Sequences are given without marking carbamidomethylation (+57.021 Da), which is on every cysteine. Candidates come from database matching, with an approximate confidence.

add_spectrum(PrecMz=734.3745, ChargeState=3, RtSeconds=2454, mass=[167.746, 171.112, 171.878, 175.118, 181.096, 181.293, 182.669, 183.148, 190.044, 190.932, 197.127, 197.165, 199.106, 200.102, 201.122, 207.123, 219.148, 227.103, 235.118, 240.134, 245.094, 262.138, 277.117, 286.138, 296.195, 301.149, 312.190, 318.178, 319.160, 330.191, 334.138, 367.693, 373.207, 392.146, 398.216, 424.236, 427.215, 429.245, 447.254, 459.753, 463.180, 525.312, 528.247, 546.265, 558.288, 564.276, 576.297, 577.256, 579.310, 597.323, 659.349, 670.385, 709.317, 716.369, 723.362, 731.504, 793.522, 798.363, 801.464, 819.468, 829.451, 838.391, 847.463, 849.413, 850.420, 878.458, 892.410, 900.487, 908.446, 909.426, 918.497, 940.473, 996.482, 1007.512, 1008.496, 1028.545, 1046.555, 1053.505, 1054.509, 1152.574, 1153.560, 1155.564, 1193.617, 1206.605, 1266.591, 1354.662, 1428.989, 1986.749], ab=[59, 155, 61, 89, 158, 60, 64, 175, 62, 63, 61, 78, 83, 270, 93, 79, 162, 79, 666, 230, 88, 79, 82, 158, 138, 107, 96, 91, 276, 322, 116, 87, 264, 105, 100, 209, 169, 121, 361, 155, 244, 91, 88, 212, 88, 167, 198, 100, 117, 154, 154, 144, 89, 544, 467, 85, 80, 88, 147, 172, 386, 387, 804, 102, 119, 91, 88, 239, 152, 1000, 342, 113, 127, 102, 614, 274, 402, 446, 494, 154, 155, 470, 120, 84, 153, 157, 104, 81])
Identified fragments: 171.11 is internal IG, 200.10 is internal AQ, 207.12 is a2, 235.12 is b2, 262.14 is y2, 277.12 is internal FE, 286.14 is internal DIG, 301.15 is y3-H2O, 312.19 is internal PLT, 318.18 is internal FVA, 319.16 is y3, 330.19 is b3-H2O, 334.14 is internal ADF, 367.69 is b7^2, 392.15 is internal DFE, 424.24 is b8^2, 427.22 is internal PLTD, 429.25 is y4-H2O, 447.25 is y4, 459.75 is b9^2, 463.18 is internal ADFE, 546.27 is b5-H2O, 558.29 is y5-H2O, 564.28 is b5, 576.30 is y5, 597.32 is b11^2, 659.35 is b6-H2O, 716.37 is b7-H2O, 723.36 is y6, 819.47 is a8, 829.45 is b8-H2O, 838.39 is y7, 847.46 is b8, 892.41 is y8-NH3, 900.49 is b9-H2O, 909.43 is y8, 918.50 is b9, 1008.50 is y9, 1028.55 is b10-H2O, 1046.56 is b10, 1155.56 is y10, 1193.62 is b11, 1266.59 is y11-NH3, 1354.66 is y12
Rank 1: HPLTDIGLAQFVADFEKGN[+0.9840]K
Confidence: highly likely
Runners-up: none in contention
PTMs: deamidation on N19 | Formula: C100H153N25O31 | Monoisotopic mass: 2200.1164 Da | Share of listed intensity explained: 68% | Bonds covered: 14 of 19 | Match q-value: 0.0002 | Taxon: Flavobacterium johnsoniae | Measured neutral mass: 2200.102 Da

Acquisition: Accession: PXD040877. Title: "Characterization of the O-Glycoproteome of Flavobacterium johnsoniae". Derived from Flavobacterium johnsoniae UW101. The sample: strain: UW101; material: soluble fraction; extract: SDS-PAGE gel bands, trypsin digest. The enzyme used for digestion was trypsin. The experiment used Orbitrap Fusion Lumos as its mass spectrometer.